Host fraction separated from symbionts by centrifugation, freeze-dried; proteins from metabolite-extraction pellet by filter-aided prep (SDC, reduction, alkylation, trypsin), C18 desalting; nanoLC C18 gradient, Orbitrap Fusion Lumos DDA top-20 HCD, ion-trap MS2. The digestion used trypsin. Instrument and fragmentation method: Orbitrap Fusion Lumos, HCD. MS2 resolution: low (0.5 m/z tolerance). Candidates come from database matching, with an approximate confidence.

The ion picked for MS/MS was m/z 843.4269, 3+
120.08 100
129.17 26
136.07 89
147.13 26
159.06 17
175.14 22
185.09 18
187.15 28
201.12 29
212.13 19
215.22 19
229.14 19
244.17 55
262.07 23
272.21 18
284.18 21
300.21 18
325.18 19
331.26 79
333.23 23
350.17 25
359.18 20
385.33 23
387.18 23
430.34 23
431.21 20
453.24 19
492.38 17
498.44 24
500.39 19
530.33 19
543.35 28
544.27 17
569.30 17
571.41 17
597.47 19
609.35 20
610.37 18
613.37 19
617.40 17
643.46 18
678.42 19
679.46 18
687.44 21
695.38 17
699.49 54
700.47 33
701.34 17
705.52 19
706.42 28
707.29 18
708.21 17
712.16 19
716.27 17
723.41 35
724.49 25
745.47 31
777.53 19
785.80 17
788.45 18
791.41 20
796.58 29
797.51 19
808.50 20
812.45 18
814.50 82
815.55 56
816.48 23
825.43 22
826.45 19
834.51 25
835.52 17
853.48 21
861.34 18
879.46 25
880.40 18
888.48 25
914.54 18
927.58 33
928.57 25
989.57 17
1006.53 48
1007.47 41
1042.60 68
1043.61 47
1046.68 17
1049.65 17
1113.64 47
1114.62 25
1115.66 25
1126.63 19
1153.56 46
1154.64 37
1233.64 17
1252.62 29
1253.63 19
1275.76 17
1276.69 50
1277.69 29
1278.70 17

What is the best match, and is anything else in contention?
FGGVTFNPGEFVYADIDGVIVSPK (prob. 99%)

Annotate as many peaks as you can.
y1 at 147.13, y2 at 244.17, y3 at 331.26, y4 at 430.34, y5 at 543.35, y7 at 699.49, y8 at 814.50, y9 at 927.58, y10 at 1042.60, y11 at 1113.64, y12 at 1276.69, b3 at 262.07, b6 at 609.35, b7 at 723.41, b10 at 1006.53, b11 at 1153.56, b12 at 1252.62, y1-H2O at 129.17, b2-H2O at 187.15, a4 at 333.23, a7 at 695.38, immonium F at 120.08, immonium Y at 136.07, y8 isotope at 815.55, y10 isotope at 1043.61, y11 isotope at 1114.62, b11 isotope at 1154.64, b12 isotope at 1253.63, y12 isotope at 1277.69

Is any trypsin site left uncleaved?
Zero missed sites.

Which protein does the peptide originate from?
4-hydroxy-4-methyl-2-oxoglutarate aldolase (A0A913XW62), residues 165 to 188.

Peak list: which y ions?
y1, y2, y3, y4, y5, y7, y8, y9, y10, y11 and y12.

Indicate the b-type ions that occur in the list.
b3, b6, b7, b10, b11 and b12.